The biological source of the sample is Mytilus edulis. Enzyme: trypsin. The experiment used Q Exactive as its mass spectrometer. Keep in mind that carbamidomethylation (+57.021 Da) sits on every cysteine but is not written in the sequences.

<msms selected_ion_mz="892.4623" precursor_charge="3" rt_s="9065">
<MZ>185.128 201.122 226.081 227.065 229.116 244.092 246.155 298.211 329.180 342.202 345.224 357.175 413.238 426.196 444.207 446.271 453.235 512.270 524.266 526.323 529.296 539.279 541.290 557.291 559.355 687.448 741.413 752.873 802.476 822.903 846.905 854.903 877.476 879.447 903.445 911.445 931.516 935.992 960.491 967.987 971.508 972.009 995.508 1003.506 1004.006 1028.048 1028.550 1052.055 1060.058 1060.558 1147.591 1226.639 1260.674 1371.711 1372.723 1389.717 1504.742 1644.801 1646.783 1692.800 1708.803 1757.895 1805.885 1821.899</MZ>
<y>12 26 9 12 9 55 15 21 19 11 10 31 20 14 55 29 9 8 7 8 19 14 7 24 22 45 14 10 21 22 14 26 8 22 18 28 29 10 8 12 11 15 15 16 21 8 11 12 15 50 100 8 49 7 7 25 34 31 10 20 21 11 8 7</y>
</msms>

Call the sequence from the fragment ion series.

For precursor m/z 892.4623 and charge 3+: neutral mass 2674.365 Da.

y series (read from the C-terminus; start 19.018, water plus a proton):
y2 246.155: +227.137 = tentatively A + R, or L/I + N, or Q + V, order unknown
y3 345.224: +99.069 = V
y4 446.271: +101.047 = T
y5 559.355: +113.084 = L/I
y6 687.448: +128.093 = K
y7 802.476: +115.028 = D
y8 931.516: +129.040 = E
y9 1060.558: +129.042 = E
y10 1147.591: +87.033 = S
y11 1260.674: +113.083 = L/I
y12 1389.717: +129.043 = E
y13 1504.742: +115.025 = D
y15 1708.803: +204.061 = tentatively G + M(+15.99), order unknown
y16 1821.899: +113.096 = L/I
From the final y ion to the full peptide (MH+): 853.47 = a gap, left open

Series: b; read from: N-terminus; start: a proton (1.007):
b2 201.122: +200.115 = tentatively L/I + S, or T + V, order unknown
b3 329.180: +128.058 = Q
b4 444.207: +115.027 = D
b5 557.291: +113.084 = L/I
b7 741.413: +184.122 = tentatively A + L/I, order unknown

From b 741.413, y 1821.899 and the neutral mass: 113.07 = L/I

Putting the steps together: (200.115 Da)QDL(184.122 Da)LL(204.061 Da)DELSEEDKLTV(227.137 Da). This is not a full sequence. I and L are not distinguished.

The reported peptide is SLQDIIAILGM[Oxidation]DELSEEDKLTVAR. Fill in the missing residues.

Gap 200.115 -> SL (200.116)
Gap 184.122 -> IA (184.121)
Gap 204.061 -> GM[Oxidation] (204.057)
Gap 227.137 -> AR (227.138)
Whole peptide: calculated 2674.374 Da, measured 2674.365.

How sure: 0.99
Peak identities: 246.16 is y2 | 345.22 is y3 | 446.27 is y4 | 559.36 is y5 | 687.45 is y6 | 802.48 is y7 | 931.52 is y8 | 1060.56 is y9 | 1147.59 is y10 | 1260.67 is y11 | 1389.72 is y12 | 1504.74 is y13 | 752.87 is y13 2+ | 1708.80 is y15 | 854.90 is y15 2+ | 1821.90 is y16 | 911.45 is y16 2+ | 967.99 is y17 2+ | 1003.51 is y18 2+ | 201.12 is b2 | 329.18 is b3 | 444.21 is b4 | 557.29 is b5 | 741.41 is b7 | 1371.71 is y12-H2O | 1644.80 is y15-CH4SO | 822.90 is y15-CH4SO 2+ | 1757.90 is y16-CH4SO | 879.45 is y16-CH4SO 2+ | 935.99 is y17-CH4SO 2+ | 971.51 is y18-CH4SO 2+ | 426.20 is b4-H2O | 539.28 is b5-H2O | 529.30 is a5 | 185.13 is int. IA | 229.12 is int. DI | 244.09 is int. QD | 298.21 is int. IIA | 342.20 is int. DII | 357.18 is int. LQD | 413.24 is int. DIIA | 972.01 is y18-CH4SO 2+ isotope | 1004.01 is y18 2+ isotope | 1372.72 is y12-H2O isotope